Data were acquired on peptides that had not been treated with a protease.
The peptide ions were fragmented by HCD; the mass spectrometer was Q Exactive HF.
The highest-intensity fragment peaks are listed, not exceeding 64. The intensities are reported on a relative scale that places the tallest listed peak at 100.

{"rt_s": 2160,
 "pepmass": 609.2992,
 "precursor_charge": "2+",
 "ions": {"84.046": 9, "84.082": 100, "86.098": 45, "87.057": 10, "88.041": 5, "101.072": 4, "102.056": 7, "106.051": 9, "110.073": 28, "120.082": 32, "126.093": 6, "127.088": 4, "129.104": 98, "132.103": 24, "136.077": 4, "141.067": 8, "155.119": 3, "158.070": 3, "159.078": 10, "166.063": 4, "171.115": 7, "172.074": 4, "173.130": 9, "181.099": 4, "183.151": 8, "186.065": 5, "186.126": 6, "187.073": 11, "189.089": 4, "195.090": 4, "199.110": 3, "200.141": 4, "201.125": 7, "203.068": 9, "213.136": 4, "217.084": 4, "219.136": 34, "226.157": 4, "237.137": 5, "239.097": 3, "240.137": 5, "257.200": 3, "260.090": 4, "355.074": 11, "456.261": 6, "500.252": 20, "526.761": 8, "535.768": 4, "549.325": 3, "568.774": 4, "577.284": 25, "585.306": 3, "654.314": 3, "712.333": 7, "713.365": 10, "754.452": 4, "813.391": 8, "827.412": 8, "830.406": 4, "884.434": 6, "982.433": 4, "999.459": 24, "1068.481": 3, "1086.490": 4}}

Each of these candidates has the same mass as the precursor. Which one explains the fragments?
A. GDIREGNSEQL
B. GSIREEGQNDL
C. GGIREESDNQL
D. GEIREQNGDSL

D - GEIREQNGDSL. b and y ions matched in the spectrum: 2 for A, 2 for B, 2 for C and 10 for D.

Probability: 0.99
Peaks accounted for:
imm. L/I: 86.098
y(2): 219.136
b(9): 999.459
y(1): 132.103
b(2): 187.073
imm. N: 87.057
b(6): 713.365
a(2): 159.078
imm. E-18: 84.046
b(7): 827.412
imm. E: 102.056
y(2)-18: 201.125
b(4): 456.261
b(8): 884.434
imm. D: 88.041
imm. Q: 101.072
b(10): 1086.490
GDS internal: 260.090
b(9)-17: 982.433
b(5): 585.306
b(10)-18: 1068.481